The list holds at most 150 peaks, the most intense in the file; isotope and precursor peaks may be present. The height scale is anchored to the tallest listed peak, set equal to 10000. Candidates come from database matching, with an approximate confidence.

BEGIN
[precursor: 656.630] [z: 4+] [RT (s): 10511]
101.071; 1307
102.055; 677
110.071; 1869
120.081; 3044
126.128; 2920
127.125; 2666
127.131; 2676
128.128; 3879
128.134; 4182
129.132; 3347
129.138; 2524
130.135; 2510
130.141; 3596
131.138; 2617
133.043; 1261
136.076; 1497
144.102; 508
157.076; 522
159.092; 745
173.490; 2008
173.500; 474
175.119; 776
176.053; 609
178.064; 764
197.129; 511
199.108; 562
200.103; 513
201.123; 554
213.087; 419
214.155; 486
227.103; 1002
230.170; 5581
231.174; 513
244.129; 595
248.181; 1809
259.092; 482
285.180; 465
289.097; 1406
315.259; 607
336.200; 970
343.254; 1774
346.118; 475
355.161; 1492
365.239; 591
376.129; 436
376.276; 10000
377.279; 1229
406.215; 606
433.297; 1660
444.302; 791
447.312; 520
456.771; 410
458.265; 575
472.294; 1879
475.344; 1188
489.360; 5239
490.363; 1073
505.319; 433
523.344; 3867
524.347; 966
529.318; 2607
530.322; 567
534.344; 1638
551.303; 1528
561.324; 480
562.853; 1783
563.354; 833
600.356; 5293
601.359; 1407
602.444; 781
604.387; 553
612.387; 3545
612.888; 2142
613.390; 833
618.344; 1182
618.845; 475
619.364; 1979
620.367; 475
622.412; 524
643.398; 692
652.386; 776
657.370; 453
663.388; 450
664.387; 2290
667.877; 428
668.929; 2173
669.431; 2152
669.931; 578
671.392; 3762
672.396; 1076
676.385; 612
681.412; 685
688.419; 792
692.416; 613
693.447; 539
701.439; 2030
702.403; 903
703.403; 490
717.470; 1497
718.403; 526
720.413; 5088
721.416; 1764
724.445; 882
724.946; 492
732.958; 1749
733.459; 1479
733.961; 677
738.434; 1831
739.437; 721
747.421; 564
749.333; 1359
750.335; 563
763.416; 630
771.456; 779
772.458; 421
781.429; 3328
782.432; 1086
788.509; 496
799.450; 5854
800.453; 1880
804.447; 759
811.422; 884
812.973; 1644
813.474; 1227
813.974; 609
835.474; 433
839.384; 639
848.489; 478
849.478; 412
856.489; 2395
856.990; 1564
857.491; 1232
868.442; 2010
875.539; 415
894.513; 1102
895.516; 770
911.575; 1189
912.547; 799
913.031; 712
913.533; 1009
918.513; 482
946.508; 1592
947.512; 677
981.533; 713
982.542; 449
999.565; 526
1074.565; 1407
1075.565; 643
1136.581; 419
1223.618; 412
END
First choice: (+229.16)-LGEAAQLSC(+57.02)QIVGRPLPDIK(+229.16)
Est. probability: 99%
Theoretical neutral mass: 2622.4933 Da
Cleavages seen: 17 of 19
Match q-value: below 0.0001
Marked peaks:
ion	m/z
imm. Q	101.071
imm. E	102.055
reporter ion	126.128
reporter ion	127.125
reporter ion	127.131
reporter ion	128.128
reporter ion	128.134
reporter ion	129.132
reporter ion	129.138
reporter ion	130.135
reporter ion	130.141
reporter ion	131.138
imm. C(cam)	133.043
int. AQ	200.103
int. LS	201.123
int. PD	213.087
tag ion	230.170
tag ion iso1	231.174
int. C(+57.02)Q	289.097
a1	315.259
b1	343.254
int. SC(+57.02)Q	376.129
y1	376.276
y1 iso1	377.279
y2	489.360
y2 iso1	490.363
b3	529.318
b3 iso1	530.322
y7^2+	534.344
y8^2+	562.853
y8^2+ iso1	563.354
b4	600.356
b4 iso1	601.359
y3	604.387
y9^2+	612.387
y9^2+ iso1	612.888
y9^2+ iso2	613.390
a5	643.398
y10^2+	668.929
y10^2+ iso1	669.431
y10^2+ iso2	669.931
b5	671.392
b5 iso1	672.396
y4	701.439
y11-NH3^2+	724.445
y11-NH3^2+ iso1	724.946
y11^2+	732.958
y11^2+ iso1	733.459
y11^2+ iso2	733.961
a6	771.456
a6 iso1	772.458
b6	799.450
b6 iso1	800.453
y12^2+	812.973
y12^2+ iso1	813.474
y12^2+ iso2	813.974
y13^2+	856.489
y13^2+ iso1	856.990
y13^2+ iso2	857.491
y6	911.575
y14^2+	913.031
y14^2+ iso1	913.533
b8	999.565

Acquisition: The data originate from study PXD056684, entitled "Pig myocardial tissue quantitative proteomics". Sampled organism(s): Sus scrofa domesticus. enzyme=trypsin. Spectra were acquired by HCD fragmentation; the instrument was Orbitrap Fusion.